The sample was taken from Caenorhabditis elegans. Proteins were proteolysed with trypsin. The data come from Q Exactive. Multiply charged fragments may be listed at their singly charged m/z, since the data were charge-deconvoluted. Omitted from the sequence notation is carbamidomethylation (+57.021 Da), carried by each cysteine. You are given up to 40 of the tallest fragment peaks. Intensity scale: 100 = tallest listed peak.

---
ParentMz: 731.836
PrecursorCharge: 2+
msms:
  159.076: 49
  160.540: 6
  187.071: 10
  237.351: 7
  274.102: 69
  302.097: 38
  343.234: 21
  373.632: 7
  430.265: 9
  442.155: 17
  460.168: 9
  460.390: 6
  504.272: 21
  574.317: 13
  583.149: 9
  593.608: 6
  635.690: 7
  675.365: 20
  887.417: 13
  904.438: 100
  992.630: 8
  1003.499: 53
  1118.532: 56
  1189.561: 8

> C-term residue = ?
That is lysine (K).

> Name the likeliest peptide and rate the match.
SADADVNDTGSSPVK, 0.99

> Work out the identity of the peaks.
343.234 y(3), 430.265 y(4), 574.317 y(6), 675.365 y(7), 904.438 y(9), 1003.499 y(10), 1118.532 y(11), 1189.561 y(12), 159.076 b(2), 274.102 b(3), 460.168 b(5), 887.417 y(9)-NH3, 442.155 b(5)-H2O, 187.071 AD internal, 302.097 DAD internal

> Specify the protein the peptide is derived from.
High mobility group protein hmg-12 (hmg-12, G5EDQ2), residues 106 to 120.

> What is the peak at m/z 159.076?
At m/z 159.076 the ion is b(2), which denotes the first 2 residues (SA), charge 1+.

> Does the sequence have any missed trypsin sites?
Missed cleavages: none.

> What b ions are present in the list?
b2, b3 and b5.